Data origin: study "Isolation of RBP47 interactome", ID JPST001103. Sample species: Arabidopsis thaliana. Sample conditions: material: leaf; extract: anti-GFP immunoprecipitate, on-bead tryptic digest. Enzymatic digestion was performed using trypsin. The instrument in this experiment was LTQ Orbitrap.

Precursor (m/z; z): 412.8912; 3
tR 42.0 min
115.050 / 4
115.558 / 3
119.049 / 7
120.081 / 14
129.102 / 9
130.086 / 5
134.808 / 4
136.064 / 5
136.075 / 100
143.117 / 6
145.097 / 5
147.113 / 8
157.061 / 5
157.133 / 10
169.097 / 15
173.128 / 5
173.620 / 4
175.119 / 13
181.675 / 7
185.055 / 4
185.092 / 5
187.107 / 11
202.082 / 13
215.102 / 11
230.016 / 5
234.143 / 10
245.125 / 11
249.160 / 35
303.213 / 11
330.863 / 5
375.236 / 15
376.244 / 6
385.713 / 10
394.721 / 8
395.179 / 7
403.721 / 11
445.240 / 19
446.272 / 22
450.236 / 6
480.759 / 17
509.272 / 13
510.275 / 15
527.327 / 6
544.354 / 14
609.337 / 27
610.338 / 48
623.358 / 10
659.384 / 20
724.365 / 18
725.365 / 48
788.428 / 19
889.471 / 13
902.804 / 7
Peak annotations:
y1 +K 147.113
y2 +R 303.213
y4 +QI 544.354
y5 +D 659.384
y6 +E 788.428
y7 +T 889.471
y7^2 445.240
y8^2 +A 480.759
y1-H2O 129.102
y1-NH3 130.086
y4-NH3 527.327
y6-H2O^2 385.713
a2 249.160
imm. Y 136.075
Peptide call: YLATEDQIRK
How sure: 99%
Mass error: +0.6 ppm | Explained intensity: 39% | Cleavages seen: 7 of 9 | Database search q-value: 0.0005 | Measured neutral mass: 1235.652 Da | Order not fixed by the main ion series: Y1-L2, Q7-I8
Apparently also in the isolation window: VDYAISR, charge 2, m/z 412.22; its peaks: y1 175.119, b2 215.102, y3 375.236, y4 446.272, y5 609.337, y6 724.365